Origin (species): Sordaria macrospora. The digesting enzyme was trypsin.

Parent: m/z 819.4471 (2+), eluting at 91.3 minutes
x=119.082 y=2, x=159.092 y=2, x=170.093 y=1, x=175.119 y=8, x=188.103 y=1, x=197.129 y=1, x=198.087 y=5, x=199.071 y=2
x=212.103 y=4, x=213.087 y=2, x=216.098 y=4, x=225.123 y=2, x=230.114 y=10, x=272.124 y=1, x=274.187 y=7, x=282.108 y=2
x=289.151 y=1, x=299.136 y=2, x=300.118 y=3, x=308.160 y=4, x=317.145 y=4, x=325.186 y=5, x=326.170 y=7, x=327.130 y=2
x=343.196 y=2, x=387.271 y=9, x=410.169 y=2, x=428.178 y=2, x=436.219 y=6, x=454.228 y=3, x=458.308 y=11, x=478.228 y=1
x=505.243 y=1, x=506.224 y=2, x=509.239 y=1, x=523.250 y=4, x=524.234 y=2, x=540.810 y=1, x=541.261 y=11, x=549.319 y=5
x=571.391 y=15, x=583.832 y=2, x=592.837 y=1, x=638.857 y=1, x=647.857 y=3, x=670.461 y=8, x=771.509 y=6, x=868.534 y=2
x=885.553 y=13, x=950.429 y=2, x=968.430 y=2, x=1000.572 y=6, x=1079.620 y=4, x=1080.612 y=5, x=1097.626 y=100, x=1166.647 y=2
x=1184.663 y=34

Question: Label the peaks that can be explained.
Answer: 175.12 -> y1 | 274.19 -> y2 | 387.27 -> y3 | 458.31 -> y4 | 571.39 -> y5 | 670.46 -> y6 | 771.51 -> y7 | 885.55 -> y8 | 1000.57 -> y9 | 1097.63 -> y10 | 549.32 -> y10^2 | 1184.66 -> y11 | 592.84 -> y11^2 | 225.12 -> b2 | 326.17 -> b3 | 454.23 -> b4 | 541.26 -> b5 | 968.43 -> b9 | 1079.62 -> y10-H2O | 1080.61 -> y10-NH3 | 540.81 -> y10-NH3^2 | 1166.65 -> y11-H2O | 583.83 -> y11-H2O^2 | 647.86 -> y12-H2O^2 | 308.16 -> b3-H2O | 436.22 -> b4-H2O | 523.25 -> b5-H2O | 524.23 -> b5-NH3 | 950.43 -> b9-H2O | 197.13 -> a2 | 188.10 -> int(QS-CO) | 198.09 -> int(QS-H2O) | 212.10 -> int(TQ-H2O) | 213.09 -> int(PD) | 216.10 -> int(QS) | 230.11 -> int(TQ) | 282.11 -> int(SPD-H2O) | 299.14 -> int(TQS-H2O) | 300.12 -> int(SPD) | 317.15 -> int(TQS) | 325.19 -> int(LTQ-H2O) | 327.13 -> int(PDN) | 343.20 -> int(LTQ) | 428.18 -> int(QSPD)

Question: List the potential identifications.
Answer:
* (pyro)-QLTQSPDNTVLALVR [high, 99%]

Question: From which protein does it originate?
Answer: NAD(P)-binding protein (SMACR_07893, A0A8S8ZHY4), residues 20 to 34.

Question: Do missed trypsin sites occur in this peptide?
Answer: Zero missed sites.

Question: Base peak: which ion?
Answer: The signal at m/z 1097.626 is annotated y10: the last 10 residues (PDNTVLALVR), charge 1+.

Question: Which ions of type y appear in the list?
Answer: y1, y2, y3, y4, y5, y6, y7, y8, y9, y10 and y11.